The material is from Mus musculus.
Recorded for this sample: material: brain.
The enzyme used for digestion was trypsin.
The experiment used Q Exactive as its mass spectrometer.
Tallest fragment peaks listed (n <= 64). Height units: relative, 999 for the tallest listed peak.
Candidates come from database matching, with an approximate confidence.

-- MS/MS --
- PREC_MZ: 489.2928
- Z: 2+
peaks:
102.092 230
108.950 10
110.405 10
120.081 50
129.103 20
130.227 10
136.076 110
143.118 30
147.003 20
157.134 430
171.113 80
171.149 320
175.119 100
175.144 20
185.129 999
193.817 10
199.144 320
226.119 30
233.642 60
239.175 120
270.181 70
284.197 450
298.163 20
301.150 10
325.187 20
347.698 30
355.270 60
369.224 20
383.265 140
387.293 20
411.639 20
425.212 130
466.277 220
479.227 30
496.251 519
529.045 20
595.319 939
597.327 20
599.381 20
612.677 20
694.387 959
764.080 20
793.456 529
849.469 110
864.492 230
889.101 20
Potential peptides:
1) LAVVVASYR (prob. 99%)
Modified residues: none
Molecular formula: C45H76N12O12
Precursor mass error: +0.5 ppm
Share of listed intensity explained: 85%
Bond coverage: 7 of 8
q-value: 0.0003
From protein: Potassium voltage-gated channel subfamily V member 1 (Kcnv1, Q8BZN2)
Protein positions: 71-79
Labelled peaks: [(136.076, "Y immonium"), (143.118, "int(AV-CO)"), (157.134, "a2"), (171.113, "int(AV)"), (171.149, "int(VV-CO)"), (175.119, "y1"), (185.129, "b2"), (199.144, "int(VV)"), (270.181, "int(AVV)"), (284.197, "b3"), (298.163, "y5++"), (347.698, "y6++"), (355.270, "a4"), (383.265, "b4"), (425.212, "y3"), (479.227, "y4-NH3"), (496.251, "y4"), (595.319, "y5"), (694.387, "y6"), (793.456, "y7"), (864.492, "y8")]